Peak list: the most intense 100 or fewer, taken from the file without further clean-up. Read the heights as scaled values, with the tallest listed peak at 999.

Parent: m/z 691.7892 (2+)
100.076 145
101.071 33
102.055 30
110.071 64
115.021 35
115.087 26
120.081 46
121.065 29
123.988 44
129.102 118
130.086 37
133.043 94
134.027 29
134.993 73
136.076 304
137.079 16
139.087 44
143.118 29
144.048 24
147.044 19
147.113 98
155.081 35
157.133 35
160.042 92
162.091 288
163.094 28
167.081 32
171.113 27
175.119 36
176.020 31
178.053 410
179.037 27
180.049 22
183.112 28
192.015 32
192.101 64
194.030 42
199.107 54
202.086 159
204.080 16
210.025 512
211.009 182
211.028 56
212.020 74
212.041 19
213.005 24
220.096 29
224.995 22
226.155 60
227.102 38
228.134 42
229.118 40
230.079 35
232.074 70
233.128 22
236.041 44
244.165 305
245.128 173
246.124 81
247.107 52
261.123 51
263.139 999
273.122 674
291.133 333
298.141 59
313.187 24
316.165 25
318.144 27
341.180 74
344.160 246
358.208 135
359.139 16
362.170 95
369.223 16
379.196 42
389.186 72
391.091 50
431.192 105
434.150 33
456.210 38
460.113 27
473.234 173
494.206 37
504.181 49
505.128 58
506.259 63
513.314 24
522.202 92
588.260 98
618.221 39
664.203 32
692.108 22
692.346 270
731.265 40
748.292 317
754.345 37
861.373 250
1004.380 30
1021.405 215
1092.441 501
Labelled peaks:
mz,ion
147.113,y1
244.165,y2
358.208,y3
473.234,y4
588.260,y5
748.292,y6
861.373,y7
431.192,y7^2
1021.405,y8
1092.441,y9
291.133,b2
362.170,b3
522.202,b4
129.102,y1-H2O
130.086,y1-NH3
226.155,y2-H2O
341.180,y3-NH3
456.210,y4-NH3
731.265,y6-NH3
1004.380,y8-NH3
273.122,b2-H2O
344.160,b3-H2O
162.091,a1
263.139,a2
494.206,a4
204.080,AC[Carbamidomethyl]-CO internal
232.074,AC[Carbamidomethyl] internal
391.091,C[Carbamidomethyl]DD internal
434.150,C[Carbamidomethyl]LC[Carbamidomethyl] internal
133.043,imm. C(cam)
136.076,imm. Y
137.079,imm. Y 13C
163.094,a1 13C
Proposed peptide: [Delta:H(2)C(2)]-YTAC[Carbamidomethyl]LC[Carbamidomethyl]DDNPK - good, 85% or something unlisted - speculative, 15%
Monoisotopic mass: 1381.5642 Da
Error: -0.3 ppm
Explained intensity: 59%
Bonds covered: 9 of 10
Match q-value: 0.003
Species: Homo sapiens
Order not shown by the fragments: Y1-T2

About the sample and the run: Sample organism: Homo sapiens. Recorded for this sample: material: eccrine sweat; clinical group: healthy. enzyme=trypsin. Instrument | Q Exactive Plus. Note that fragments of known charge are reported as if singly charged.